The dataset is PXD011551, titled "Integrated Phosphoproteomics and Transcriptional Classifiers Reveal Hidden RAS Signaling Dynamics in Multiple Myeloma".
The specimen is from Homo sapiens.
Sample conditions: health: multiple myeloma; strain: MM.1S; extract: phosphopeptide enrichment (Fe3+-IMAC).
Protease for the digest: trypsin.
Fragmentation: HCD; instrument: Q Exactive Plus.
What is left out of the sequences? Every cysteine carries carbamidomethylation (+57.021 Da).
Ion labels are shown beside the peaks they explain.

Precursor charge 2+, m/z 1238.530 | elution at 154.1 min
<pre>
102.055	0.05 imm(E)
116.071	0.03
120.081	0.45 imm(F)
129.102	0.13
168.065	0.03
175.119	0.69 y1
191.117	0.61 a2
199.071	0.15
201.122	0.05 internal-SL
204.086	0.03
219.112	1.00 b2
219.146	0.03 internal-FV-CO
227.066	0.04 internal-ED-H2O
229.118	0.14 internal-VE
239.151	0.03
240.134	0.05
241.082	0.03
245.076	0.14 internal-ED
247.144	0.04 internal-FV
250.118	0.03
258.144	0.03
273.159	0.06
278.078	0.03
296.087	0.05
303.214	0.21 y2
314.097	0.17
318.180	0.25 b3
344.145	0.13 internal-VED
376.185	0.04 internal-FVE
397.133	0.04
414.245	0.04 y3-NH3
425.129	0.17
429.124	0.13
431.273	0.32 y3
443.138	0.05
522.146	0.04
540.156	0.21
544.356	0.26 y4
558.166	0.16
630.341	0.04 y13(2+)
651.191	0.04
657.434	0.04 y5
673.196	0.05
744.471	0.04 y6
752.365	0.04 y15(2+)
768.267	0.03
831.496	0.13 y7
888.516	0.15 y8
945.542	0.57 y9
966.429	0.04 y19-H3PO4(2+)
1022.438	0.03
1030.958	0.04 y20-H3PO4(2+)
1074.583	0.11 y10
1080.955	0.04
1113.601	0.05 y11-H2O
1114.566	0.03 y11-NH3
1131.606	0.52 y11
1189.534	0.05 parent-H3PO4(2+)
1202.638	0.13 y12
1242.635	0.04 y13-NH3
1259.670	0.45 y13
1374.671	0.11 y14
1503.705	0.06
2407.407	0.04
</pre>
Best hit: AFVEDS[Phospho]EDEDGAGEGGSSLLQKR 0.99
PTMs: phosphorylation on S6
Formula: C98H155N28O45P
Calculated mass: 2475.0439 Da
Backbone bonds with an ion: 17 of 22
Protein: Protein KRI1 homolog (KRI1, Q8N9T8)
Species: Homo sapiens
Neutral mass: 2475.045 Da
Order taken from the database: A1-F2, E4-D8